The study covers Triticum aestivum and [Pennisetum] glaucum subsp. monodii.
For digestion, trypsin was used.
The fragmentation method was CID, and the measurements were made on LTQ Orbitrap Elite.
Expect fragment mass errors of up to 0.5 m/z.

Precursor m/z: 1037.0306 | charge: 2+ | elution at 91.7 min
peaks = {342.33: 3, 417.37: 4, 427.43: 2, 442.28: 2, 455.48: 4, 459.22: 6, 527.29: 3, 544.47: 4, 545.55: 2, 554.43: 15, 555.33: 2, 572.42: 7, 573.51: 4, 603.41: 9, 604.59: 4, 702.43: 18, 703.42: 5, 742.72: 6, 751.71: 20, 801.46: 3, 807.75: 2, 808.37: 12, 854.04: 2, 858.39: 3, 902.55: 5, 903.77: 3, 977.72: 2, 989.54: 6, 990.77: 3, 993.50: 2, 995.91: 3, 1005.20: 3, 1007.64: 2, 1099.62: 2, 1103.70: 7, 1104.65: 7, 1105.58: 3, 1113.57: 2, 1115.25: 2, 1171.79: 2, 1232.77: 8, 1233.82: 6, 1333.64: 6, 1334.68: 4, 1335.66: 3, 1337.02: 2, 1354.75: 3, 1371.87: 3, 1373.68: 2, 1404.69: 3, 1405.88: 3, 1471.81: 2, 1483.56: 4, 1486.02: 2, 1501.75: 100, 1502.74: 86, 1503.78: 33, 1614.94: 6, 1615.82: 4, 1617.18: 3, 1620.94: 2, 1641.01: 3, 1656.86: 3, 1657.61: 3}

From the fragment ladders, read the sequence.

The precursor has m/z 1037.0306 and charge 2+, which gives a neutral mass of 2072.047 Da.

From the C-terminus, the y series, with water plus one proton (19.018) as its origin:
y ion 417.37: +398.35 = an open gap
y ion 603.41: +186.04 = W
y ion 702.43: +99.02 = V
y ion 801.46: +99.03 = V
y ion 902.55: +101.09 = T
y ion 989.54: +86.99 = S
y ion 1103.70: +114.16 = N
y ion 1232.77: +129.07 = E
y ion 1333.64: +100.87 = T
y ion 1404.69: +71.05 = A
y ion 1501.75: +97.06 = P
y ion 1614.94: +113.19 = L/I
Whole peptide (MH+) minus the last y ion: 458.11 = an open gap

b series from the N-terminal end, starting value H+ (1.007):
b ion 459.22: +458.21 = an open gap
b ion 572.42: +113.20 = L/I
b ion 1171.79: +599.37 = an open gap
b ion 1371.87: +200.08 = a gap consistent with A + E, or C + P, or L/I + S, or T + V
b ion 1656.86: +284.99 = a gap consistent with E + R, or V + W
Last b ion to MH+ minus water: 398.18 = an open gap

These steps get as far as {458.21}LPATENSTVVW{398.35}, leaving the gaps open. Leu and Ile weigh the same, so both are written L.

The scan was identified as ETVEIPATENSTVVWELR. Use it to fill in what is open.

- ETVE: calculated 458.201, observed 458.21
- ELR: calculated 398.228, observed 398.35
Peptide mass: 2072.043 Da (calculated).

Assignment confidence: near certain
Marked peaks: 417.37 is y3 | 603.41 is y4 | 702.43 is y5 | 801.46 is y6 | 902.55 is y7 | 989.54 is y8 | 1103.70 is y9 | 1232.77 is y10 | 1333.64 is y11 | 1404.69 is y12 | 1501.75 is y13 | 751.71 is y13^2+ | 1614.94 is y14 | 808.37 is y14^2+ | 459.22 is b4 | 572.42 is b5 | 1171.79 is b11 | 1371.87 is b13 | 1656.86 is b15 | 554.43 is b5-18 | 1354.75 is b13-17 | 544.47 is a5 | 555.33 is b5-18 iso1 | 604.59 is y4 iso1 | 703.42 is y5 iso1 | 1233.82 is y10 iso1 | 1334.68 is y11 iso1 | 1405.88 is y12 iso1 | 1502.74 is y13 iso1 | 1615.82 is y14 iso1